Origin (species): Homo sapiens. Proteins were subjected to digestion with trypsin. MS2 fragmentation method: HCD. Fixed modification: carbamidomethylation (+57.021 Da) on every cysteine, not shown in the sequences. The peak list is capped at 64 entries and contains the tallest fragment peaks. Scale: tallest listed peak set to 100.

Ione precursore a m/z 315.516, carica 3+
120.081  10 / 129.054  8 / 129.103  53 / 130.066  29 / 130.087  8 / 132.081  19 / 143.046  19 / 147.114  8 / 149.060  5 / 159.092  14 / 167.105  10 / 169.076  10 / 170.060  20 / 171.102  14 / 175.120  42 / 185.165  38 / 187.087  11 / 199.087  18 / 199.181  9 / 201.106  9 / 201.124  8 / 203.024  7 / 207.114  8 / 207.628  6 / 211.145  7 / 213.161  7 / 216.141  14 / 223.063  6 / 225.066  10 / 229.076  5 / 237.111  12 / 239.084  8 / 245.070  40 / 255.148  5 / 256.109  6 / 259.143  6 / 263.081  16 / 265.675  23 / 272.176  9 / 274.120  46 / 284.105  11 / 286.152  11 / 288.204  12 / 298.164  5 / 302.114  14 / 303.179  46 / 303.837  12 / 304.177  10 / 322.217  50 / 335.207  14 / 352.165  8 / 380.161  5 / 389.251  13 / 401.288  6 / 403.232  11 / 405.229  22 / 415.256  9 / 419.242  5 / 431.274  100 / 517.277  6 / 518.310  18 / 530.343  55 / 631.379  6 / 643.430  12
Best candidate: DWLVKQR
Certainty: 99%
Other possibilities: -
Formula: C43H69N13O11
Explained intensity: 47%
Backbone bonds with an ion: 6 of 6
Peak assignments:
120.081  10 "n/a" / 129.054  8 "n/a" / 129.103  53 "n/a" / 130.066  29 "n/a" / 130.087  8 "n/a" / 132.081  19 "n/a" / 143.046  19 "n/a" / 147.114  8 "n/a" / 149.060  5 "n/a" / 159.092  14 "immonium W" / 167.105  10 "n/a" / 169.076  10 "n/a" / 170.060  20 "n/a" / 171.102  14 "n/a" / 175.120  42 "y1" / 185.165  38 "LV-CO internal" / 187.087  11 "n/a" / 199.087  18 "n/a" / 199.181  9 "n/a" / 201.106  9 "n/a" / 201.124  8 "n/a" / 203.024  7 "n/a" / 207.114  8 "n/a" / 207.628  6 "y3-NH3 2+" / 211.145  7 "n/a" / 213.161  7 "LV internal" / 216.141  14 "y3 2+" / 223.063  6 "n/a" / 225.066  10 "n/a" / 229.076  5 "n/a" / 237.111  12 "n/a" / 239.084  8 "n/a" / 245.070  40 "n/a" / 255.148  5 "n/a" / 256.109  6 "n/a" / 259.143  6 "n/a" / 263.081  16 "n/a" / 265.675  23 "y4 2+" / 272.176  9 "n/a" / 274.120  46 "a2" / 284.105  11 "b2-H2O" / 286.152  11 "y2-NH3" / 288.204  12 "n/a" / 298.164  5 "n/a" / 302.114  14 "b2" / 303.179  46 "y2" / 303.837  12 "n/a" / 304.177  10 "n/a" / 322.217  50 "y5 2+" / 335.207  14 "n/a" / 352.165  8 "n/a" / 380.161  5 "n/a" / 389.251  13 "n/a" / 401.288  6 "n/a" / 403.232  11 "n/a" / 405.229  22 "n/a" / 415.256  9 "y6 2+" / 419.242  5 "n/a" / 431.274  100 "y3" / 517.277  6 "n/a" / 518.310  18 "n/a" / 530.343  55 "y4" / 631.379  6 "n/a" / 643.430  12 "y5"